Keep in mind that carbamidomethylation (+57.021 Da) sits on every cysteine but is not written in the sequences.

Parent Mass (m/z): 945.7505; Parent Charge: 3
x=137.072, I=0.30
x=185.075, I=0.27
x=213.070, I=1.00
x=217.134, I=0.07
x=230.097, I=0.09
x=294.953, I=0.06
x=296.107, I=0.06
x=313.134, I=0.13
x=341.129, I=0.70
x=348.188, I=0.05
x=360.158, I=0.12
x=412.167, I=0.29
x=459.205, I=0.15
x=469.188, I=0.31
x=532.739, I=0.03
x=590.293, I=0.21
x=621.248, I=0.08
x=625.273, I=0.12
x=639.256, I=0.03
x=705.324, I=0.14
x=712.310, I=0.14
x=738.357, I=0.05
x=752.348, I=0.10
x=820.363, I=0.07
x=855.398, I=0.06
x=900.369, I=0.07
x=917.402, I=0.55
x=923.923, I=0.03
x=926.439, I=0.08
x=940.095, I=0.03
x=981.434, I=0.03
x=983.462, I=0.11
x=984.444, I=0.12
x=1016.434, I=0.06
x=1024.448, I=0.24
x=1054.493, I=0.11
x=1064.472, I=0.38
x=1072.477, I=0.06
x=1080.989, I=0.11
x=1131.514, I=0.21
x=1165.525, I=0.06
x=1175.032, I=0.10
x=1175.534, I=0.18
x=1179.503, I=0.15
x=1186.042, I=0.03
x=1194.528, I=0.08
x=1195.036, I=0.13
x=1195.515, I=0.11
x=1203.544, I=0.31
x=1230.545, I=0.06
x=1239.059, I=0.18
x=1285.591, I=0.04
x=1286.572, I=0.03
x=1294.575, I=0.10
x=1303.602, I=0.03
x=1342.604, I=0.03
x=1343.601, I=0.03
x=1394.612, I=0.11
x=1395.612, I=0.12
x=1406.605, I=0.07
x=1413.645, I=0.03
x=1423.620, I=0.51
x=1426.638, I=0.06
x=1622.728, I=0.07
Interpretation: (ac)-MGQAGSTISNSHAQPFDFPDDNQNSK
Certainty: almost certain, 99%
Competing matches: none
Mass error: +3.3 ppm
Cleavages seen: 14 of 25
Protein match: Gap junction alpha-1 protein (GJA1, P17302)
Residues: 320-345
Organism: Homo sapiens
Peaks accounted for:
x=137.072, I=0.30, assignment=n/a
x=185.075, I=0.27, assignment=n/a
x=213.070, I=1.00, assignment=b2-H2O
x=217.134, I=0.07, assignment=n/a
x=230.097, I=0.09, assignment=n/a
x=294.953, I=0.06, assignment=n/a
x=296.107, I=0.06, assignment=n/a
x=313.134, I=0.13, assignment=n/a
x=341.129, I=0.70, assignment=b3-H2O
x=348.188, I=0.05, assignment=y3
x=360.158, I=0.12, assignment=int PFD
x=412.167, I=0.29, assignment=b4-H2O
x=459.205, I=0.15, assignment=y8++
x=469.188, I=0.31, assignment=b5-H2O
x=532.739, I=0.03, assignment=y9++
x=590.293, I=0.21, assignment=y5
x=621.248, I=0.08, assignment=n/a
x=625.273, I=0.12, assignment=n/a
x=639.256, I=0.03, assignment=n/a
x=705.324, I=0.14, assignment=y6
x=712.310, I=0.14, assignment=y12++
x=738.357, I=0.05, assignment=n/a
x=752.348, I=0.10, assignment=n/a
x=820.363, I=0.07, assignment=b16-NH3++
x=855.398, I=0.06, assignment=n/a
x=900.369, I=0.07, assignment=y8-NH3
x=917.402, I=0.55, assignment=y8
x=923.923, I=0.03, assignment=n/a
x=926.439, I=0.08, assignment=n/a
x=940.095, I=0.03, assignment=n/a
x=981.434, I=0.03, assignment=n/a
x=983.462, I=0.11, assignment=n/a
x=984.444, I=0.12, assignment=n/a
x=1016.434, I=0.06, assignment=n/a
x=1024.448, I=0.24, assignment=y18++
x=1054.493, I=0.11, assignment=n/a
x=1064.472, I=0.38, assignment=y9
x=1072.477, I=0.06, assignment=y19-NH3++
x=1080.989, I=0.11, assignment=y19++
x=1131.514, I=0.21, assignment=y20++
x=1165.525, I=0.06, assignment=n/a
x=1175.032, I=0.10, assignment=y21++
x=1175.534, I=0.18, assignment=y21++ isotope
x=1179.503, I=0.15, assignment=y10
x=1186.042, I=0.03, assignment=n/a
x=1194.528, I=0.08, assignment=y22-H2O++
x=1195.036, I=0.13, assignment=y22-NH3++
x=1195.515, I=0.11, assignment=b12-H2O
x=1203.544, I=0.31, assignment=y22++
x=1230.545, I=0.06, assignment=y23-NH3++
x=1239.059, I=0.18, assignment=y23++
x=1285.591, I=0.04, assignment=n/a
x=1286.572, I=0.03, assignment=n/a
x=1294.575, I=0.10, assignment=y24-NH3++
x=1303.602, I=0.03, assignment=n/a
x=1342.604, I=0.03, assignment=n/a
x=1343.601, I=0.03, assignment=n/a
x=1394.612, I=0.11, assignment=b14-H2O
x=1395.612, I=0.12, assignment=b14-NH3
x=1406.605, I=0.07, assignment=y12-NH3
x=1413.645, I=0.03, assignment=n/a
x=1423.620, I=0.51, assignment=y12
x=1426.638, I=0.06, assignment=n/a
x=1622.728, I=0.07, assignment=y14

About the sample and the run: Sample source (organism): Homo sapiens. Enzyme used for proteolysis: trypsin. Fragmentation type: HCD.